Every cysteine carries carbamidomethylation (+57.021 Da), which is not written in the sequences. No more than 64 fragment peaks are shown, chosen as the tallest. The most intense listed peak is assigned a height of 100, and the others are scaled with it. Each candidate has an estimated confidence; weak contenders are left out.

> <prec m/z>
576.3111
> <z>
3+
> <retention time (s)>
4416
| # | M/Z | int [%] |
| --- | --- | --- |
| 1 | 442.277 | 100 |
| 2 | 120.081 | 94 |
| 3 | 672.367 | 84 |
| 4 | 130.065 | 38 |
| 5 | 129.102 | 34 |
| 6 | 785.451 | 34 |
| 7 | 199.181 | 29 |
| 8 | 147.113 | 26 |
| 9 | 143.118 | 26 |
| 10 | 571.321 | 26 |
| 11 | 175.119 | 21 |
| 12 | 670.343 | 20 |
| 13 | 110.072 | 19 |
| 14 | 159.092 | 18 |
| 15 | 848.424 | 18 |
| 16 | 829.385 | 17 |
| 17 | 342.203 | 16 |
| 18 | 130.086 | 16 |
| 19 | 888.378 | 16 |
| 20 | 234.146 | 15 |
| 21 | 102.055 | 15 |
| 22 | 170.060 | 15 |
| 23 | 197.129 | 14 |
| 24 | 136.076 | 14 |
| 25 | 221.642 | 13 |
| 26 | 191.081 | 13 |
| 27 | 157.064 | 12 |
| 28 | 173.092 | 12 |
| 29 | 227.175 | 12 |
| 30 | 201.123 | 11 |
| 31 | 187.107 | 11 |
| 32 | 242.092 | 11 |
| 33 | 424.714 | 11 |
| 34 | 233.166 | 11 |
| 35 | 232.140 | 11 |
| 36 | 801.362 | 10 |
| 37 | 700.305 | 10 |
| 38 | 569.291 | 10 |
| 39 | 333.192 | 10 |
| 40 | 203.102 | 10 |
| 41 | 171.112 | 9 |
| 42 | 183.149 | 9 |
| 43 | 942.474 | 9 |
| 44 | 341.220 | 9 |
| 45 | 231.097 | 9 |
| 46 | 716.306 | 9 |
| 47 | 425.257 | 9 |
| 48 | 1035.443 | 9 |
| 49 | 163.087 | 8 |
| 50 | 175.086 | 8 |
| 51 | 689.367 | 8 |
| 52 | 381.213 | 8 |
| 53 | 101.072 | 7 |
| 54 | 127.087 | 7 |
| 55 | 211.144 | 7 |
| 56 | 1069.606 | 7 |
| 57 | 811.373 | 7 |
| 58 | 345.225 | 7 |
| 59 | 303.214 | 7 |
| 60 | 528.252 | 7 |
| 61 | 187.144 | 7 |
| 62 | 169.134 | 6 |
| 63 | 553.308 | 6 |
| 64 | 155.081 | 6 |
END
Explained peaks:
| m/z | ion |
|---|---|
| 175.12 | y1 +R |
| 232.14 | y2 +G |
| 345.23 | y3 +L |
| 442.28 | y4 +P |
| 221.64 | y4 2+ |
| 571.32 | y5 +E |
| 672.37 | y6 +T |
| 785.45 | y7 +L |
| 1069.61 | y11 |
| 227.18 | b2 +IL |
| 342.20 | b3 +D |
| 829.39 | b9 |
| 942.47 | b10 +L |
| 553.31 | y5-H2O |
| 811.37 | b9-H2O |
| 199.18 | a2 |
| 341.22 | internal GGLL |
| 102.06 | Imm-E |
Peptide matches:
* ILDVGCGGGLLTEPLGR - 99%
PTMs: only the fixed ones
Theoretical neutral mass: 1725.9084 Da
Mass error: +1.8 ppm
Share of listed intensity explained: 39%
Backbone bonds with an ion: 11 of 16
Protein: Ubiquinone biosynthesis O-methyltransferase, mitochondrial (COQ3, Q9NZJ6)
Residues: 150-166
Precursor neutral mass: 1725.911 Da

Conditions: The sample under study is from Homo sapiens. Experimental condition: material: liver tissue; method: LC-MS/MS, Q Exactive HF. Proteins were cut into peptides with trypsin. Fragmentation used: HCD.